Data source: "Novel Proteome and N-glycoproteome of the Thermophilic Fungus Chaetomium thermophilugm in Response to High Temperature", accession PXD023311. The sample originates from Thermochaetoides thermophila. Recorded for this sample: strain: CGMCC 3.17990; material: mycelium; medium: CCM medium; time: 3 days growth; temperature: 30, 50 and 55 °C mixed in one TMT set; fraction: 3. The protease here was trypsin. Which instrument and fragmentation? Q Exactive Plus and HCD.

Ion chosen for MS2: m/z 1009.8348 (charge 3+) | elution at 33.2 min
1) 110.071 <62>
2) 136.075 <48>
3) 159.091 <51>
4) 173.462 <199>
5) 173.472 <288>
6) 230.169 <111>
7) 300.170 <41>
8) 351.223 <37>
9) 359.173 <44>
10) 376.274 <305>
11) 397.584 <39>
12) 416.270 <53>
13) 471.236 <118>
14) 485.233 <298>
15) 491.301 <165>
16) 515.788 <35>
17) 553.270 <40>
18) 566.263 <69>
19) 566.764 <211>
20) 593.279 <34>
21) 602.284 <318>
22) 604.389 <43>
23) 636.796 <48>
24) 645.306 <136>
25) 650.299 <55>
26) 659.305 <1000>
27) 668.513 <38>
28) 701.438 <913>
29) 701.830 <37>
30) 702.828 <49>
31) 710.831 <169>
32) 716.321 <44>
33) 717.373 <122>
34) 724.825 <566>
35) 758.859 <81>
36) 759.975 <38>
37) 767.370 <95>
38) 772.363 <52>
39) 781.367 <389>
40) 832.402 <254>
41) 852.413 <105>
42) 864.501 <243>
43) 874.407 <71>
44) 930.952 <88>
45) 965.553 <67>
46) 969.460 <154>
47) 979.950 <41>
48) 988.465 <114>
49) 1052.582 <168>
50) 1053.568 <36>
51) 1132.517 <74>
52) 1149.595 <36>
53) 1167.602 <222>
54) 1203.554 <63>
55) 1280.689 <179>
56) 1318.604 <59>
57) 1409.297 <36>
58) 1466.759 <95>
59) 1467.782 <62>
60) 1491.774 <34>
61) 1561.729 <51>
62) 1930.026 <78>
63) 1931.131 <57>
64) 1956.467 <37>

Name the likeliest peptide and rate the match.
{"[+229.1629]-SVWDDHYANMLWLDSTYPIDK[+229.1629]": "confident"}

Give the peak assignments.
immonium H = 110.071; immonium Y = 136.075; immonium W = 159.091; whole tag = 230.169; internal-LW = 300.170; y4++ = 351.223; internal-NML = 359.173; y1 = 376.274; b2 = 416.270; b6++ = 485.233; y2 = 491.301; b7++ = 566.764; b8-H2O++ = 593.279; b8++ = 602.284; y3 = 604.389; b9-H2O++ = 650.299; b9++ = 659.305; y4 = 701.438; b4 = 717.373; b10++ = 724.825; b11-H2O++ = 772.363; b11++ = 781.367; b5 = 832.402; y5 = 864.501; b12++ = 874.407; b13++ = 930.952; y6 = 965.553; b6 = 969.460; b14-NH3++ = 979.950; b14++ = 988.465; y7 = 1052.582; b7 = 1132.517; y8-H2O = 1149.595; y8 = 1167.602; b8 = 1203.554; y9 = 1280.689; y10 = 1466.759; b11 = 1561.729

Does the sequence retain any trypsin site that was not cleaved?
There are none.

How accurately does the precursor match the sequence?
Error -2.1 ppm vs. calculated m/z 1009.8369.